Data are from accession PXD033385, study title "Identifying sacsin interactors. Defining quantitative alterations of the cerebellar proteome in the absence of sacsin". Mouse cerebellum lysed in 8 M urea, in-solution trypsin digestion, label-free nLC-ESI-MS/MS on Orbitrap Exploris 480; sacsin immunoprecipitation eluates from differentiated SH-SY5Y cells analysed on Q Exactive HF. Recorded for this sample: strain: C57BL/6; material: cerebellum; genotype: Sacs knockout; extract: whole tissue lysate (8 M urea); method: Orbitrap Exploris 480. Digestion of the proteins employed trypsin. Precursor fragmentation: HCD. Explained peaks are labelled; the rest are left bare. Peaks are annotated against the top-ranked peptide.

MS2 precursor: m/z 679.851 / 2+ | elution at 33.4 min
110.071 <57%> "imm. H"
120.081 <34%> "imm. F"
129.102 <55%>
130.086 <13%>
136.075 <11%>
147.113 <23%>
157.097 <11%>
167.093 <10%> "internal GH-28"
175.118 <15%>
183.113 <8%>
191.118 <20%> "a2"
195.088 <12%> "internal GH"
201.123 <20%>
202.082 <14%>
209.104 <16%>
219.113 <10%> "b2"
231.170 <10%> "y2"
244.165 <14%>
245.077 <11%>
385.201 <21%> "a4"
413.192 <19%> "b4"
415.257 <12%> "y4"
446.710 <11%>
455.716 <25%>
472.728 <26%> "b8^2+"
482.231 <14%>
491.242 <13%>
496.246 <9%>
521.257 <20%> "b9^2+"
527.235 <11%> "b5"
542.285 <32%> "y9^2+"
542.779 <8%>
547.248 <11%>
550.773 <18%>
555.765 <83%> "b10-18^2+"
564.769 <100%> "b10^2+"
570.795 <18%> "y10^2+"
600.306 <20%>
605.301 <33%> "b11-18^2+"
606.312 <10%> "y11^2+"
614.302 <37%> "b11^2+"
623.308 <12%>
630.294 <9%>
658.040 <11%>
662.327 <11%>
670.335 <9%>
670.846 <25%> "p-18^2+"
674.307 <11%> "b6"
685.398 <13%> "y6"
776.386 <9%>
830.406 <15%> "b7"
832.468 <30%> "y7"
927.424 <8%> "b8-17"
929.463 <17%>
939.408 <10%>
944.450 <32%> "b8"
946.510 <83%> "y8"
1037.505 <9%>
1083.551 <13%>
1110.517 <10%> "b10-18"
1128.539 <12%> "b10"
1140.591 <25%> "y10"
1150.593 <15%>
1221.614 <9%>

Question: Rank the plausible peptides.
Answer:
- FAGHNFRNPSVL (0.99)

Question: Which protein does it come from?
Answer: Gamma-enolase (ENO2, P09104, Homo sapiens), residues 423 to 434 (shared; other genes: 1).